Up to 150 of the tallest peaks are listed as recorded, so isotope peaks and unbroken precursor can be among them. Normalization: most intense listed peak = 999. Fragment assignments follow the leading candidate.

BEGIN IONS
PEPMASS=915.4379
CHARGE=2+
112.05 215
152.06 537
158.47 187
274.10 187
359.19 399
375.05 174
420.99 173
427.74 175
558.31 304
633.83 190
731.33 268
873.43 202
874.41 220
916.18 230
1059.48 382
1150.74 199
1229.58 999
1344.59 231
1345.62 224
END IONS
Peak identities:
b3	274.10
y4	558.31
y7	873.43
y9	1059.48
y11	1229.58
y12	1344.59
Call: ASDLVDGLGESNNPQWK - 0.90
Chemical formula: C78H120N22O29
Theoretical neutral mass: 1828.8592 Da
Precursor mass error: +1.1 ppm
Explained intensity: 42%
From protein: Respiratory nitrate reductase 2 alpha chain (narZ, P19319)
Residues: 359-375
Taxon: Escherichia coli

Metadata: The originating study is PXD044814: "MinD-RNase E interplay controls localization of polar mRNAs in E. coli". Sample: Escherichia coli. Protease for the digest: trypsin. Analysis was carried out on Q Exactive Plus. Where isotope peaks gave a fragment's charge, it was converted to its singly charged m/z.